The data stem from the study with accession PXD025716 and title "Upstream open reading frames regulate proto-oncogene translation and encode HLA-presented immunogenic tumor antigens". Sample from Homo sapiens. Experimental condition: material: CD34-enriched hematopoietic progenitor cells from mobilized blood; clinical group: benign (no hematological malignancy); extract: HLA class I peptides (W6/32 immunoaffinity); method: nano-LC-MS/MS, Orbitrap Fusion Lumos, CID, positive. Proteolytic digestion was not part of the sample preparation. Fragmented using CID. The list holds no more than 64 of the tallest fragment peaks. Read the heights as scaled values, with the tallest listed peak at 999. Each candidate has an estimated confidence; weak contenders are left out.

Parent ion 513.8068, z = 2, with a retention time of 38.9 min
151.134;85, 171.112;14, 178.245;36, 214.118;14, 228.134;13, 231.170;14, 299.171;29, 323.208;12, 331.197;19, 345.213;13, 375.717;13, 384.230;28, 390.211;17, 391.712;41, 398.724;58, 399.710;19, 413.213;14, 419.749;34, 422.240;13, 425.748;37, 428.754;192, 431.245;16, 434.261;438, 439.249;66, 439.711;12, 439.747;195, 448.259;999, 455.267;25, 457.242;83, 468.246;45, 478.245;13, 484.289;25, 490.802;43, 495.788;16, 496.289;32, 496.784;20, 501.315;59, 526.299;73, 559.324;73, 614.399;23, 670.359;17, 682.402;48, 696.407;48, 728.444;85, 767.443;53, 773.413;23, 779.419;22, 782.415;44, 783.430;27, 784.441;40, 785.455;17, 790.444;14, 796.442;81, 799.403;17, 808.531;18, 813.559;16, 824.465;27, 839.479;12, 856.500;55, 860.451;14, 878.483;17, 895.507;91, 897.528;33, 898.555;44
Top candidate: AVQNIRNVL
Confidence: 99%
Modified residues: none
Calculated monoisotopic mass: 1025.5982 Da
Intensity explained: 58%
Bonds covered: 7 of 8
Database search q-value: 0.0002
Annotated peaks:
231.170 → y_2
345.213 → y_3
501.315 → y_4
614.399 → y_5
728.444 → y_6
856.500 → y_7
428.754 → y_7^2
171.112 → b_2
299.171 → b_3
413.213 → b_4
526.299 → b_5
682.402 → b_6
796.442 → b_7
398.724 → b_7^2
895.507 → b_8
448.259 → b_8^2
484.289 → y_4-17
839.479 → y_7-17
779.419 → b_7-17
390.211 → b_7-17^2
878.483 → b_8-17
439.249 → b_8-18^2
439.747 → b_8-17^2
214.118 → int NV
228.134 → int VQ
Further peaks fit a co-eluting peptide: LPRETVAGAL, 2+, precursor 513.80. Ions: y_4 331.197, b_4 496.289, b_6 696.407, b_7 767.443, b_8 824.465